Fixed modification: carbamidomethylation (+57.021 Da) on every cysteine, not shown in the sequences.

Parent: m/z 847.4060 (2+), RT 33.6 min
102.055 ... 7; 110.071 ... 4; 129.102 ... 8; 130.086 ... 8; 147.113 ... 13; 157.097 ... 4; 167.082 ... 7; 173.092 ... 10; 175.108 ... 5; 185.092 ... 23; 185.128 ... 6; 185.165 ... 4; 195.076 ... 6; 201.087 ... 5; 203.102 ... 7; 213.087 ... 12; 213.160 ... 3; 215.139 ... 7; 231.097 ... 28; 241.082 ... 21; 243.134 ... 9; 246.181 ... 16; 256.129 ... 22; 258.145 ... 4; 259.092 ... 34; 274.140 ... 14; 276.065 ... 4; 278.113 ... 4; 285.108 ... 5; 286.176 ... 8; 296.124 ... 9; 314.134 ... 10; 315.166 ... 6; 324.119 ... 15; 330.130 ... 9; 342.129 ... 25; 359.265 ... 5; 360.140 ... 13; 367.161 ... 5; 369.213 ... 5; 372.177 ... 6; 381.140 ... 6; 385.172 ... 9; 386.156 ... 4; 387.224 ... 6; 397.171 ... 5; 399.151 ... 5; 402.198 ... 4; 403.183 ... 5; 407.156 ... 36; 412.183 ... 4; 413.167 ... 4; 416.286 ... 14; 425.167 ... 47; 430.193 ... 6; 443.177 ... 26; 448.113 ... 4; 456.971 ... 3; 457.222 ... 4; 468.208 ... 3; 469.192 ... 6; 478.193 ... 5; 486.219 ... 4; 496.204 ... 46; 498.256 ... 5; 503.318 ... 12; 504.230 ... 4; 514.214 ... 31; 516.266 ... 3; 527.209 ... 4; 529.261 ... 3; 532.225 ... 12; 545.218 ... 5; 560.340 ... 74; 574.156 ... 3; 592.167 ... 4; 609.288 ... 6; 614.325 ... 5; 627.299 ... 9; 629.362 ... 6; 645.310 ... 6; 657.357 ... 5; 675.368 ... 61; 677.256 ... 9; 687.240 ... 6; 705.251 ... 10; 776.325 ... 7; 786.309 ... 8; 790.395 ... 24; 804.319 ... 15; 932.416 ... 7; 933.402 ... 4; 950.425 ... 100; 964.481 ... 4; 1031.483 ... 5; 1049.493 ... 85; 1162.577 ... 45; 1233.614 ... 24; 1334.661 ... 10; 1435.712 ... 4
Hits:
1. EETTALVCDN[+0.9840]GSGLVK (99%)
Molecular formula: C69H116N18O29S; Intensity explained: 67%; Bond coverage: 14 of 15; Protein: Actin, alpha cardiac muscle 1 (ACTC1, P68032); Taxon: Homo sapiens; Measured neutral mass: 1692.797 Da
Peaks accounted for: 102.055 a_1; 129.102 y_1-18; 130.086 y_1-17; 147.113 y_1; 173.092 int. TA; 175.108 int. TT-28; 185.092 int. TT-18; 185.128 int. AL; 185.165 int. LV-28; 203.102 int. TT; 213.160 int. LV; 231.097 a_2; 241.082 b_2-18; 246.181 y_2; 256.129 int. TTA-18; 258.145 int. SGL; 259.092 b_2; 274.140 int. TTA; 276.065 int. CD; 286.176 int. TAL; 315.166 int. GSGL; 342.129 b_3-18; 359.265 y_3; 360.140 b_3; 387.224 int. TTAL; 403.183 int. ETTA; 416.286 y_4; 443.177 b_4-18; 448.113 int. CDN[+0.9840]G; 503.318 y_5; 504.230 a_5; 514.214 b_5-18; 532.225 b_5; 560.340 y_6; 627.299 b_6-18; 645.310 b_6; 657.357 y_7-18; 675.368 y_7; 790.395 y_8; 932.416 y_9-18; 933.402 y_9-17; 950.425 y_9; 1031.483 y_10-18; 1049.493 y_10; 1162.577 y_11; 1233.614 y_12; 1334.661 y_13; 1435.712 y_14

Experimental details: Source species: Homo sapiens. Experimental condition: clinical group: histologically normal; time: adult; material: heart; extract: basic reversed-phase peptide fractionation; method: basic reversed-phase fractionation, LTQ Orbitrap Velos; fraction: 09. Dissociation method: HCD.